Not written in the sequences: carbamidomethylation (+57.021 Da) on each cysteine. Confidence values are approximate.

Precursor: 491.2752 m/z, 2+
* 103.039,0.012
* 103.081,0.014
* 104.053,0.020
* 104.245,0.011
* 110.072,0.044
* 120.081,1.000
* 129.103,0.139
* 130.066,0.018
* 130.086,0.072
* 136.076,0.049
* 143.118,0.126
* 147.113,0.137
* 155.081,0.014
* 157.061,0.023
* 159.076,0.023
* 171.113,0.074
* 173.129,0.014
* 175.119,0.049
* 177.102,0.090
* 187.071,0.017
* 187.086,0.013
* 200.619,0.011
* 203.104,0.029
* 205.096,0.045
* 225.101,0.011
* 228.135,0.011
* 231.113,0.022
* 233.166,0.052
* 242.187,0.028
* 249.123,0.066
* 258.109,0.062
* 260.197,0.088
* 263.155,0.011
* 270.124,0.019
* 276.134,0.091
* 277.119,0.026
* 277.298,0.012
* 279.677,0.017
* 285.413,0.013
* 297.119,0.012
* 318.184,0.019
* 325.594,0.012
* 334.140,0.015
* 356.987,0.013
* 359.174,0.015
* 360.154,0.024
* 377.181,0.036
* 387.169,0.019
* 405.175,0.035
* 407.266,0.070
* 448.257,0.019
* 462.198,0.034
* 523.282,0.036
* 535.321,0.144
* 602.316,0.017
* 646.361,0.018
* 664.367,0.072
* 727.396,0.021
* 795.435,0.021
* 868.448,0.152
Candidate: LGFEGAFLK (confidence 0.99)
Calculated monoisotopic mass: 980.5331 Da; Precursor error: +2.8 ppm; Observed mass: 980.536 Da; Order not shown by the fragments: G5-A6
Assigned peaks: immonium F = 120.081, y1-H2O = 129.103, y1-NH3 = 130.086, a2 = 143.118, y1 = 147.113, int(EG-CO) = 159.076, b2 = 171.113, int(GF-CO) = 177.102, int(EG) = 187.071, int(GF) = 205.096, y2-H2O = 242.187, int(FE-CO) = 249.123, int(EGA) = 258.109, y2 = 260.197, int(GAF) = 276.134, int(FE) = 277.119, b3 = 318.184, int(GFE) = 334.140, int(FEGA) = 405.175, y3 = 407.266, y5 = 535.321, y6-H2O = 646.361, y6 = 664.367, y8 = 868.448

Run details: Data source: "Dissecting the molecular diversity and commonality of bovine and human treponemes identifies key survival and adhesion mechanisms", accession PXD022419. Experimental condition: organism: Treponema pedis; material: cell pellet. For digestion, trypsin was used. Mass spectrometer: Q Exactive.